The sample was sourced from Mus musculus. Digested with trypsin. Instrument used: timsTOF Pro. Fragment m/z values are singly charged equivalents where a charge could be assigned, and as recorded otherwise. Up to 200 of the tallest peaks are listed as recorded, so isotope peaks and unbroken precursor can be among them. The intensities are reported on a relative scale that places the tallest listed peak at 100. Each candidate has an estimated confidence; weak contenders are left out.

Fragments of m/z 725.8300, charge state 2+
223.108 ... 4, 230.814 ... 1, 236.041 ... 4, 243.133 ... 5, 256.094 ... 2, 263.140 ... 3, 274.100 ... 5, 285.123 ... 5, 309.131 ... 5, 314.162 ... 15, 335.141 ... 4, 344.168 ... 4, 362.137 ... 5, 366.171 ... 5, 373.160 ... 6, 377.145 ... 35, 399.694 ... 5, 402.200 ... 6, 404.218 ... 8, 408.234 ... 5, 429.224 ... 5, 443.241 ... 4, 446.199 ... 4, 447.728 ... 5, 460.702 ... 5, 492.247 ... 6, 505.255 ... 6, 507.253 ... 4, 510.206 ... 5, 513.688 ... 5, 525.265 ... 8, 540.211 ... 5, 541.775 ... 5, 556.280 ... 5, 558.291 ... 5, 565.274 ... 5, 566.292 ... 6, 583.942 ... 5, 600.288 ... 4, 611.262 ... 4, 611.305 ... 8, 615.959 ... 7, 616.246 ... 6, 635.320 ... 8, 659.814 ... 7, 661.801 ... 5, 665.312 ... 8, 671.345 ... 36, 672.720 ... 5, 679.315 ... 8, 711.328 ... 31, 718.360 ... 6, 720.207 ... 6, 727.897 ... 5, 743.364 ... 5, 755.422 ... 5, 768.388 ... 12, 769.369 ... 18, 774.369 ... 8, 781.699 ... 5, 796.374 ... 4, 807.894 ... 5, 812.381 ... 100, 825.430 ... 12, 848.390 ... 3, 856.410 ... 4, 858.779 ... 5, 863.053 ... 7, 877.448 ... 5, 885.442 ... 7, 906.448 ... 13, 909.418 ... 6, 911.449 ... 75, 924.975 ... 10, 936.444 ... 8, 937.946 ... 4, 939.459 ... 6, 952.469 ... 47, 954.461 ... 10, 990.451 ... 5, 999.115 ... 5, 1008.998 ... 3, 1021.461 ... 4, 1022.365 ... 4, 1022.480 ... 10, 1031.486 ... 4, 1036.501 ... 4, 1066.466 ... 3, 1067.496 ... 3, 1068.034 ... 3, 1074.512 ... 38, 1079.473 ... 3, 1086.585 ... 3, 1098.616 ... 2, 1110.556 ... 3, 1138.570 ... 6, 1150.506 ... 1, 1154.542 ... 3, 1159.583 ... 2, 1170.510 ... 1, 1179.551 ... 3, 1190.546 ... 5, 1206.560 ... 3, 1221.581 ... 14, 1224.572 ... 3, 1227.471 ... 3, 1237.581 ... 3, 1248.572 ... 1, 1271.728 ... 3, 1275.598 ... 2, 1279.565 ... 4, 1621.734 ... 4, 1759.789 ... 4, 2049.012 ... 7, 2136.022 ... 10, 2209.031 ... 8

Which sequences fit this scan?
NDFYVTGESYAGK
Posterior probability: 99%

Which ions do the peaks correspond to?
812.381 y8 | 911.449 y9 | 1074.512 y10 | 377.145 b3 | 711.328 y7 | 1221.581 y11 | 611.305 y11^2 | 525.265 y5 | 659.814 y12-18^2 | 540.211 b4 | 507.253 y5-18